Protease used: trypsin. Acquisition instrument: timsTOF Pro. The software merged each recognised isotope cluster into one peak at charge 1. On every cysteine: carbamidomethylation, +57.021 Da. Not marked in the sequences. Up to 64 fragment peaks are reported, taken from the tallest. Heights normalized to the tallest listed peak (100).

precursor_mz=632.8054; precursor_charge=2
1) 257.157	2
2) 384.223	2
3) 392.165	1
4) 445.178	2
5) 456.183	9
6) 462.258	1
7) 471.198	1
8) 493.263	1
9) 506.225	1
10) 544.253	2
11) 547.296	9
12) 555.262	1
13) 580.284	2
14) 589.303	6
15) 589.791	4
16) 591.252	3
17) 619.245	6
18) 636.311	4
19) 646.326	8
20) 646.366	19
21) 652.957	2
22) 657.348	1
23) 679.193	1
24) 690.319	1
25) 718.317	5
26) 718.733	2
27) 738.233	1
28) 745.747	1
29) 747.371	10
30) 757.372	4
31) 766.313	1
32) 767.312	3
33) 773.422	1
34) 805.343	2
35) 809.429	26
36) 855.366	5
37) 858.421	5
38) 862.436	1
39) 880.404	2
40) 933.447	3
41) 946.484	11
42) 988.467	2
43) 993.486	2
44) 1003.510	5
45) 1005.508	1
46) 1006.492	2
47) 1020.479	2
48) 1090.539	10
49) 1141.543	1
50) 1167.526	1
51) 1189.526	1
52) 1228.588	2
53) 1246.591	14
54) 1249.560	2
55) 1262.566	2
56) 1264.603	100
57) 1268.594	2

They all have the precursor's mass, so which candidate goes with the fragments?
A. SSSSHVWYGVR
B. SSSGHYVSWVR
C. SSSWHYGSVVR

Answer: B
The number of matched b and y ions is 2 for A, 10 for B and 2 for C.

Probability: 99%
Peak assignments: 257.16 y2-NH3; 445.18 internal SGHY; 456.18 b5; 547.30 y4; 580.28 y10-H2O++; 591.25 a6; 619.25 b6; 646.37 y5; 690.32 a7; 718.32 b7; 805.34 b8; 809.43 y6; 946.48 y7; 1003.51 y8; 1090.54 y9; 1264.60 prec